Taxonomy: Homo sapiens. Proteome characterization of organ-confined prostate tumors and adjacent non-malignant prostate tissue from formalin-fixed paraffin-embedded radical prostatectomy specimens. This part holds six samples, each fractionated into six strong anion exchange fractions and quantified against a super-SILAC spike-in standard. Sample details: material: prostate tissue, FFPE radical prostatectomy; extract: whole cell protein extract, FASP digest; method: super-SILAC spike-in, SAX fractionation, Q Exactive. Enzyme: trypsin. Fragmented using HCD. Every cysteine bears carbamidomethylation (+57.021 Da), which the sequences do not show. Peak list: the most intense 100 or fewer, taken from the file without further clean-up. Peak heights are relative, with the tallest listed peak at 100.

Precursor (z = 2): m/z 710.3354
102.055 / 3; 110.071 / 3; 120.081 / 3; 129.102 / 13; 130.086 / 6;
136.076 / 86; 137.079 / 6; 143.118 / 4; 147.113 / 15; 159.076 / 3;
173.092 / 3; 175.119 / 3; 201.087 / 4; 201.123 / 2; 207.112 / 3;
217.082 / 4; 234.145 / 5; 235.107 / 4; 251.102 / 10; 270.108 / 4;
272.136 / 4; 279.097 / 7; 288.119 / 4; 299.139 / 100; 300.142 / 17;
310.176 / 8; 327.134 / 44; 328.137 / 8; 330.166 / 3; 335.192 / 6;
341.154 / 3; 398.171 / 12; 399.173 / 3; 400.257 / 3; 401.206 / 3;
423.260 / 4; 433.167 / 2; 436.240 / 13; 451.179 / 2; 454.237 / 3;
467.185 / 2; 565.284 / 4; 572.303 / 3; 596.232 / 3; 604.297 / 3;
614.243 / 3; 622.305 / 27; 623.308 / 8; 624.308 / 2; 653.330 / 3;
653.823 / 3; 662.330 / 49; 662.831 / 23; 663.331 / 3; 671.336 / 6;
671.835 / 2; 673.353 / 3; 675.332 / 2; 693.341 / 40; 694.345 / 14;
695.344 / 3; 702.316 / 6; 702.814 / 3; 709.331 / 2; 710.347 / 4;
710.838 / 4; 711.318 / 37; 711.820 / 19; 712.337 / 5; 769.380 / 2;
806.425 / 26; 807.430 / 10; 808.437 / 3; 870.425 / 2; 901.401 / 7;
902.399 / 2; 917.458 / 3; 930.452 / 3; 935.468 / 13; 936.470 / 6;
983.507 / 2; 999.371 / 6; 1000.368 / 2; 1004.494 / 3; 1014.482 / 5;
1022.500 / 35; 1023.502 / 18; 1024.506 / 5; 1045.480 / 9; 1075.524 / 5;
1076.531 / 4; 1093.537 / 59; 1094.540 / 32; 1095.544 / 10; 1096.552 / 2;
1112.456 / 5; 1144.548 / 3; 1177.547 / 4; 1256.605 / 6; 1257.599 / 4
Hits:
#1 YYASEIAGQ(deam)TTSK [99%]
PTMs: deamidation on Q9; Formula: C62H94N14O24; Theoretical neutral mass: 1418.6565 Da; Mass error: -0.2 ppm; Matched intensity: 70%; Cleavages seen: 12 of 12; Organism: Homo sapiens; Residues whose order the peaks leave open: none
Labelled peaks:
147.11 → y_1
234.15 → y_2
335.19 → y_3
436.24 → y_4
565.28 → y_5
622.31 → y_6
693.34 → y_7
806.43 → y_8
935.47 → y_9
1022.50 → y_10
1093.54 → y_11
1256.61 → y_12
327.13 → b_2
398.17 → b_3
614.24 → b_5
129.10 → y_1-H2O
130.09 → y_1-NH3
604.30 → y_6-H2O
675.33 → y_7-H2O
917.46 → y_9-H2O
1004.49 → y_10-H2O
1075.52 → y_11-H2O
596.23 → b_5-H2O
299.14 → a_2
159.08 → int(AS)
207.11 → int(YA-CO)
217.08 → int(SE)
235.11 → int(YA)
270.11 → int(ASE-H2O)
288.12 → int(ASE)
330.17 → int(SEI)
451.18 → int(YASE)
102.06 → imm. E
136.08 → imm. Y
137.08 → imm. Y M+1
300.14 → a_2 M+1
328.14 → b_2 M+1
399.17 → b_3 M+1
623.31 → y_6 M+1
624.31 → y_6 M+2
694.35 → y_7 M+1
695.34 → y_7 M+2
807.43 → y_8 M+1
808.44 → y_8 M+2
936.47 → y_9 M+1
1023.50 → y_10 M+1
1024.51 → y_10 M+2
1076.53 → y_11-H2O M+1
1094.54 → y_11 M+1
1095.54 → y_11 M+2
1096.55 → y_11 M+3
1257.60 → y_12 M+1